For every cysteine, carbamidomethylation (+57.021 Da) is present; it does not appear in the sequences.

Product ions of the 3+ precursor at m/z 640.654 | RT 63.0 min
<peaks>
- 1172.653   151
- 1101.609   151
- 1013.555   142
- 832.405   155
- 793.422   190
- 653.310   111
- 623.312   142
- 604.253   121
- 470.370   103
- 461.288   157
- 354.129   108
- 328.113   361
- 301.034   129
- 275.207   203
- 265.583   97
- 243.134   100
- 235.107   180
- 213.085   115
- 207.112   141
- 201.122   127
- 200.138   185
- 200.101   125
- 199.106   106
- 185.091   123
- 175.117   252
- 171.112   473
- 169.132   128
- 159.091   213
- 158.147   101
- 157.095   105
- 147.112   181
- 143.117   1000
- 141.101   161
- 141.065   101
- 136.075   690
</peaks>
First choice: GLSPDDYAAQQAELWKK
ID confidence: 90%
Not ruled out: n/a
Mods: none
Molecular formula: C86H130N22O28
Calculated monoisotopic mass: 1918.9425 Da
Share of listed intensity explained: 68%
Bonds covered: 6 of 16
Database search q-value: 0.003
Protein: ATP-binding protein (NITMOv2_0506, A0A0K2G8N2)
Protein's organism: Nitrospira moscoviensis
Neutral mass: 1918.940 Da
Order not fixed by the main ion series: G1-L2, S3-Y7, A9-L14
Labelled peaks:
* 147.112 = y_1
* 275.207 = y_2
* 461.288 = y_3
* 1101.609 = y_9
* 1172.653 = y_10
* 171.112 = b_2
* 1013.555 = y_8-NH3
* 143.117 = a_2
* 157.095 = SP-CO internal
* 185.091 = SP internal
* 200.101 = AQ internal
* 201.122 = LS internal
* 207.112 = YA-CO internal
* 213.085 = PD internal
* 235.107 = YA internal
* 243.134 = EL internal
* 328.113 = PDD internal
* 136.075 = immonium Y
* 159.091 = immonium W

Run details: The biological source of the sample is Nitrospira moscoviensis. The sample: run type: fraction series; strain: M-1; genome: NZ_CP011801.1; material: cells; medium: NOB mineral salts medium with nitrite; setting: membrane bioreactor, steady state; extract: soluble protein fraction, high pH reversed-phase fractionated; fraction: high pH fraction 4. Protease: trypsin. Instrument for these spectra: Q Exactive.